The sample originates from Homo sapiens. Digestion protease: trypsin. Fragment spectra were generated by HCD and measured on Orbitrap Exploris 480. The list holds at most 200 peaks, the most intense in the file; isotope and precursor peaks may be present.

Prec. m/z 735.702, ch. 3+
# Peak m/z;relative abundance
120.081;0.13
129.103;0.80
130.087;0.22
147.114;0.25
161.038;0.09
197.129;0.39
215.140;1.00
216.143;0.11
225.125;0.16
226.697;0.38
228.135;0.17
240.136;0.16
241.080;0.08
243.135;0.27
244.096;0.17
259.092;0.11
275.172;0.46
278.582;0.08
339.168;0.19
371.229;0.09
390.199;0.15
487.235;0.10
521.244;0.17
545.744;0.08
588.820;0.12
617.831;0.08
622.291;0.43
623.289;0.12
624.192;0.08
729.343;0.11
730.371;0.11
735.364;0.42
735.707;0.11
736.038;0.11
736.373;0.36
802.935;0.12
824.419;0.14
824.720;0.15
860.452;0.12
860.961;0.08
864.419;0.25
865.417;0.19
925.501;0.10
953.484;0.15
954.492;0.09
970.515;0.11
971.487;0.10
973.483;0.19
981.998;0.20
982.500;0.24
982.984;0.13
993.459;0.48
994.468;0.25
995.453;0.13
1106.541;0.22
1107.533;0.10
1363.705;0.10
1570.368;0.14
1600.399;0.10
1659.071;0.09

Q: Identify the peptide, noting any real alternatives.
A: ELNEDKLEKLEELTMDGAK
ID confidence: 99%
Lower-ranked matches: none in contention

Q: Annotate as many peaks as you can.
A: 129.103 y1-H2O, 130.087 y1-NH3, 147.114 y1, 215.140 a2, 216.143 a2 isotope, 225.125 b2-H2O, 228.135 internal LN, 243.135 b2, 244.096 internal NE, 259.092 internal EE, 275.172 y3, 339.168 b3-H2O, 371.229 internal KLE, 390.199 y4, 521.244 y5, 617.831 y11 2+, 622.291 y6, 623.289 y6 isotope, 729.343 b6, 730.371 y13-NH3 2+, 735.707 precursor 3+, 736.038 precursor 3+ isotope, 802.935 y14 2+, 824.419 b7-H2O, 860.452 y15 2+, 860.961 y15 2+ isotope, 864.419 y8, 865.417 y8 isotope, 971.487 b8, 973.483 y17-NH3 2+, 981.998 y17 2+, 982.500 y17 2+ isotope, 993.459 y9, 994.468 y9 isotope, 1106.541 y10, 1363.705 y12

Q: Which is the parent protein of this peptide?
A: Nucleolar protein 56 (NOP56, O00567), residues 222 to 240.

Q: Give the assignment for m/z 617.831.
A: The ion observed at m/z 617.831 is y11 2+. It represents the last 11 residues (KLEELTMDGAK), charge 2+.